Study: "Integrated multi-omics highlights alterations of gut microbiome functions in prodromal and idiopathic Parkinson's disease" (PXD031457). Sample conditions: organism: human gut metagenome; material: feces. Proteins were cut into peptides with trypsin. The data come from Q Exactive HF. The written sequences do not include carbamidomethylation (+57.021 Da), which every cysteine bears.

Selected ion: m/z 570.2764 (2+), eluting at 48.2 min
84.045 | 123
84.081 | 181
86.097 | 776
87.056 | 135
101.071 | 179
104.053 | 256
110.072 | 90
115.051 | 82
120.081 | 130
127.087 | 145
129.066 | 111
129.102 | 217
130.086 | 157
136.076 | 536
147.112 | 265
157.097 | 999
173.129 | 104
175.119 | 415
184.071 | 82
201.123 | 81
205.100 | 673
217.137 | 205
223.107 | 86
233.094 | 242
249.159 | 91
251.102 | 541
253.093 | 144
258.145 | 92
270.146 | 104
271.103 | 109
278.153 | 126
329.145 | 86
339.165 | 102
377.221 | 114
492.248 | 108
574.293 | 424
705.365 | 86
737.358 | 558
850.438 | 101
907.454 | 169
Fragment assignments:
- y1, 147.112
- y2, 278.153
- y3, 377.221
- y4, 492.248
- y6, 705.365
- y8, 907.454
- b2, 233.094
- y1-H2O, 129.102
- y1-NH3, 130.086
- y5-NH3, 574.293
- a2, 205.100
- int NVD, 329.145
- imm. K-NH3, 84.081
- imm. N, 87.056
- imm. M, 104.053
ID: TMTTNVDVMK (prob. 99%)
Molecular formula: C46H82N12O17S2
Theoretical neutral mass: 1138.5362 Da
Precursor mass error: +1.8 ppm
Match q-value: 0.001